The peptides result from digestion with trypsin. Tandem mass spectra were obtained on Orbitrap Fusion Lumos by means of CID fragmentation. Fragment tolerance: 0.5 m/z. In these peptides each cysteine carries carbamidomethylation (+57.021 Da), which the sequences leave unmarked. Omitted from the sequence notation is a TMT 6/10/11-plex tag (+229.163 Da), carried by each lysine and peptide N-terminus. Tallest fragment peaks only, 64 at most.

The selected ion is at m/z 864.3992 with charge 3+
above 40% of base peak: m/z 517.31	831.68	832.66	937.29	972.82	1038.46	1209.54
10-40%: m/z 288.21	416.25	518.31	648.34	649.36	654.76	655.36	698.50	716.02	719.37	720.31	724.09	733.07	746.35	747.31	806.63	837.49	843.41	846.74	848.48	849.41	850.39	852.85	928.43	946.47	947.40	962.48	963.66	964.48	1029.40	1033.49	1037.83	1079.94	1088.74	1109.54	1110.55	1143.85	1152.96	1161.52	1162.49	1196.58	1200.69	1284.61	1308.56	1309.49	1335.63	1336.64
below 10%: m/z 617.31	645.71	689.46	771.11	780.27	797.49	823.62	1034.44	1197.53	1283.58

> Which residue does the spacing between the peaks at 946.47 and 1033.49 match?
The spacing comes out at 87.02. That corresponds to serine (S), residue mass 87.03.

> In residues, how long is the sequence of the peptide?
Peptide length = 20 residues.

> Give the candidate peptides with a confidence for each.
EEEELSSQM[+15.9949]SSFNEAMTQIR, 0.99

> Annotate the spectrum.
1209.54 b19(2+), 937.29 b14(2+), 517.31 y4, 972.82 b15(2+), 746.35 b4, 648.34 y5, 963.66 b15-H2O(2+), 719.37 y6, 946.47 b6, 962.48 y8, 1088.74 b17(2+), 518.31 y4 isotope, 733.07 b11-H2O(2+), 1109.54 y9, 720.31 y6 isotope, 947.40 b6 isotope, 1161.52 b8, 848.48 y7, 416.25 y3, 649.36 y5 isotope, 1152.96 b18(2+), 698.50 b10(2+), 1110.55 y9 isotope, 1162.49 b8 isotope, 747.31 b4 isotope, 1037.83 b16(2+), 1308.56 b9, 1309.49 b9 isotope, 1196.58 y10, 1033.49 b7, 288.21 y2, 716.02 y12(2+), 823.62 y14(2+), 1283.58 y11, 780.27 y13(2+), 1197.53 y10 isotope, 617.31 b3, 689.46 b10-H2O(2+), 771.11 y13-H2O(2+), 1034.44 b7 isotope

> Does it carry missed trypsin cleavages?
None.

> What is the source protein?
Kinesin-like protein KIF2C (KIF2C, Q99661), residues 623 to 642.

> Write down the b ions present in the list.
b3, b4, b6, b7, b8, b9, b10, b14, b15, b16, b17, b18 and b19.